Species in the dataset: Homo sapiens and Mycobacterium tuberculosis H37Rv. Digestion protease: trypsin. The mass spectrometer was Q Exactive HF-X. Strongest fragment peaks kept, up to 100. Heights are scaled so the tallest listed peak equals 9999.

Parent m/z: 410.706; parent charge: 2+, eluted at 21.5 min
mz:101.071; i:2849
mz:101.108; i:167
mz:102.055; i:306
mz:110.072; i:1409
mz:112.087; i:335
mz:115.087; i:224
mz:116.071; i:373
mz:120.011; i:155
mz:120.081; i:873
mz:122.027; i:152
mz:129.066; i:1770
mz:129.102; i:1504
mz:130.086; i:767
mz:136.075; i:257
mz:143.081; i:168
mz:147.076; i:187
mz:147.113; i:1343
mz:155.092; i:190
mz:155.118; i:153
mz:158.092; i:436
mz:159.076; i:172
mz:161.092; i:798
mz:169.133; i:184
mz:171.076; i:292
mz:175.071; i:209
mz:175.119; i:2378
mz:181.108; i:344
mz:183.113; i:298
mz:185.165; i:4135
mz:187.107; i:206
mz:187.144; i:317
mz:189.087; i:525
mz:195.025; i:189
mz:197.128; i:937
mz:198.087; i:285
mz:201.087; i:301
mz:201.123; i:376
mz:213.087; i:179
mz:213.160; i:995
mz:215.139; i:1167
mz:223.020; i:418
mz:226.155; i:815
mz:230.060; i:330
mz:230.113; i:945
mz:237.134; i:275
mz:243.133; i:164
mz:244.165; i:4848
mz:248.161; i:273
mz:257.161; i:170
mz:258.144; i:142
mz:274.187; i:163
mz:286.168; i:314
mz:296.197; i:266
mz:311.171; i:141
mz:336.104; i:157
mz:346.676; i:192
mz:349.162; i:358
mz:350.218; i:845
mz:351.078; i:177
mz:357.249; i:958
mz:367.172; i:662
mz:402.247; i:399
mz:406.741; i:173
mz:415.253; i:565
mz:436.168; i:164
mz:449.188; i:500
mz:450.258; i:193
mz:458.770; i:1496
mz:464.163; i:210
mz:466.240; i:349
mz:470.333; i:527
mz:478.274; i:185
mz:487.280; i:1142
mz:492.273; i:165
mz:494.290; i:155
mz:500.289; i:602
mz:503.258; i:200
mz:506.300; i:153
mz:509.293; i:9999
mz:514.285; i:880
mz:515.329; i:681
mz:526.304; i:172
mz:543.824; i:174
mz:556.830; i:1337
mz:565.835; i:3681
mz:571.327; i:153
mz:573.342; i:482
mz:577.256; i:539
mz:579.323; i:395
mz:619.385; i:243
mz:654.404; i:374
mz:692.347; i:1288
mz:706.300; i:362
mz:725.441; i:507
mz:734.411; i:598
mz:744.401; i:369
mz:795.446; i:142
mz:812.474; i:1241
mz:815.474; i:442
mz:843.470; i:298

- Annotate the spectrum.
  y1 147.113, y2 244.165, y3 357.249, y4 470.333, y5 692.347, y5++ 346.676, b2 129.066, b3 351.078, b4 464.163, y1-H2O 129.102, y1-NH3 130.086, y2-H2O 226.155, a2 101.071, a4 436.168, C[+119.0041]LL internal 449.188, K immonium 101.108

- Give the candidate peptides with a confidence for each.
  - GAC[+119.0041]LLPK | 90%

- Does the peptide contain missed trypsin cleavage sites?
  No missed cleavages.